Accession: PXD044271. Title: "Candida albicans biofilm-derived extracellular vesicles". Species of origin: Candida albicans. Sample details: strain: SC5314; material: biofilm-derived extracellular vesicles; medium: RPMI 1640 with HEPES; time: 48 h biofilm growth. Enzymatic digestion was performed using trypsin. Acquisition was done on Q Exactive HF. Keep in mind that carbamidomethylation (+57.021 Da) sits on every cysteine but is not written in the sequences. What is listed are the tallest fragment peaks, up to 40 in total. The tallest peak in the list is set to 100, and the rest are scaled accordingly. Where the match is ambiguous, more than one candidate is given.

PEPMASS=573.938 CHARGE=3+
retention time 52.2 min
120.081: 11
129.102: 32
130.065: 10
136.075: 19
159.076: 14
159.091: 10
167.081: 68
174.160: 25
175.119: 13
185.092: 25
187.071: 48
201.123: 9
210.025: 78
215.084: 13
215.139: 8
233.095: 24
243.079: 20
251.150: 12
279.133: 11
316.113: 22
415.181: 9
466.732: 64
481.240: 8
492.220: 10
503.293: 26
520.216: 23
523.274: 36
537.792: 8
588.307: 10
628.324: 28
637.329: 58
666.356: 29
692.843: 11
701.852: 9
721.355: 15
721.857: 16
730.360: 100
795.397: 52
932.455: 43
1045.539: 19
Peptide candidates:
1. EMGEEVLHEYTQVR | 0.99
Theoretical neutral mass: 1718.7934 Da | Matched intensity: 66% | Bonds covered: 9 of 13 | Organism: Candida albicans | Order not shown by the fragments: E1-M2, E5-V6, T11-V13
Fragment matches:
136.075,immonium Y
159.076,int GE-CO
175.119,y_1
187.071,int GE
233.095,a_2
243.079,b_2-H2O
251.150,int LH
316.113,int GEE
415.181,int GEEV
466.732,y_7 2+
503.293,y_4
523.274,y_8 2+
628.324,y_10-H2O 2+
637.329,y_10 2+
666.356,y_5
692.843,y_11-H2O 2+
701.852,y_11 2+
721.355,y_12-H2O 2+
721.857,y_12-H2O 2+ iso1
730.360,y_12 2+
795.397,y_6
932.455,y_7
1045.539,y_8